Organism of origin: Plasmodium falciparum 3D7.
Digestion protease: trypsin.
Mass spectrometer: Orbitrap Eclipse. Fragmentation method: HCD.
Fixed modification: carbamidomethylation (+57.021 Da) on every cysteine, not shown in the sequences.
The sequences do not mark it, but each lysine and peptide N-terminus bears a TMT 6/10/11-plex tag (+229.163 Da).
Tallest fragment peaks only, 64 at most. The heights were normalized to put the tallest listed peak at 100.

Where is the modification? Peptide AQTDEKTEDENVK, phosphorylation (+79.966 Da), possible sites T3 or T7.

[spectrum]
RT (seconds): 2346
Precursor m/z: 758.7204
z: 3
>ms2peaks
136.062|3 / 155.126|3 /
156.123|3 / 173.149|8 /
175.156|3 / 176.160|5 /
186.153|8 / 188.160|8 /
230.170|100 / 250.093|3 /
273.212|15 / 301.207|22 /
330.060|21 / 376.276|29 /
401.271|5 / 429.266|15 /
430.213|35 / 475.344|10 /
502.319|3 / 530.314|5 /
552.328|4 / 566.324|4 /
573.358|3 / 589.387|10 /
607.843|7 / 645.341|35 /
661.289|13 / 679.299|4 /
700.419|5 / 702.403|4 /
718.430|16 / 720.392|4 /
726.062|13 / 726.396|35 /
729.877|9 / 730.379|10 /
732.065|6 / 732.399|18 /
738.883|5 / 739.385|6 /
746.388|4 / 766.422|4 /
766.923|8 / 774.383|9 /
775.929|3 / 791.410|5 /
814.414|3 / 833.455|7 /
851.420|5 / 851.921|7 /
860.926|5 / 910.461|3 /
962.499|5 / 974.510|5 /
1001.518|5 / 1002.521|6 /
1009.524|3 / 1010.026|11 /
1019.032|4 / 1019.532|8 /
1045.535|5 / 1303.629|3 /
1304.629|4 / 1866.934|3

ion(s): b3+ at 530.314, b4+ at 645.341 and b5+ at 774.383 | fits: T7 | does not fit: T3. Assigned site T7: AQTDEKT(+79.97)EDENVK.

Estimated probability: 99%
Peak annotations:
ion	m/z
y1+	376.276
y2+	475.344
y3+	589.387
y4+	718.430
y5+	833.455
y6+	962.499
b1+	301.207
b2+	429.266
b3+	530.314
b4+	645.341
b5+	774.383
b6++	566.324
y4-H2O+	700.419
y7-H3PO4+	1045.535
y9-H3PO4++	766.422
b7-H3PO4++	607.843
b9-H3PO4++	729.877
b11-H3PO4++	851.420
a1+	273.212
a2+	401.271
a3+	502.319
a5+	746.388
precursor-H3PO4+++	726.062
tag ion	230.170
b9-H3PO4++ iso1	730.379
y9-H3PO4++ iso1	766.923
b11-H3PO4++ iso1	851.921